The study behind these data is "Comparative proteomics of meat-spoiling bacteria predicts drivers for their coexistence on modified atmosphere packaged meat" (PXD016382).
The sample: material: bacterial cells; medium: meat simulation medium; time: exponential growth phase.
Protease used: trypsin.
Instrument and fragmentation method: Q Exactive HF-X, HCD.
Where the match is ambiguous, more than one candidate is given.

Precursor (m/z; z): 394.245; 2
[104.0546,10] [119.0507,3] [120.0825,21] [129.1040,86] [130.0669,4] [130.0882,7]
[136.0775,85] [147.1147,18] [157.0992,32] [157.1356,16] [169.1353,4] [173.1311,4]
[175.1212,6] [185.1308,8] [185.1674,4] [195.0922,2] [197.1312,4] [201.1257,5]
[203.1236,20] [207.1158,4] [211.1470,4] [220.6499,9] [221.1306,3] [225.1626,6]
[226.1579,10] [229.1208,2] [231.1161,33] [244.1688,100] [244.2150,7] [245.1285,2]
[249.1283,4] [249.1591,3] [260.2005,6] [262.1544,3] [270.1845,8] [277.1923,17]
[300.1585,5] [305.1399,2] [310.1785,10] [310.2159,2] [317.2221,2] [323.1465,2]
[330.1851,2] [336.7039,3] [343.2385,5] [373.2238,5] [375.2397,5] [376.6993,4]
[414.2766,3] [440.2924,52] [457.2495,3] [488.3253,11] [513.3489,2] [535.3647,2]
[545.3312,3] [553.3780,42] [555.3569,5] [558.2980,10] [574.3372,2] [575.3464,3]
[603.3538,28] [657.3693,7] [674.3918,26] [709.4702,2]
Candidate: IADLISR
How sure: 0.90
Molecular formula: C34H62N10O11
Calculated mass: 786.4600 Da
Backbone bonds with an ion: 6 of 6
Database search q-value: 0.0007
Precursor neutral mass: 786.475 Da
Order not fixed by the main ion series: none
Fragment assignments: a2 = 157.1356, y1 = 175.1212, b2 = 185.1308, y2-NH3 = 245.1285, y2 = 262.1544, b3 = 300.1585, y3 = 375.2397, y4 = 488.3253, y5 = 603.3538, y6-NH3 = 657.3693, y6 = 674.3918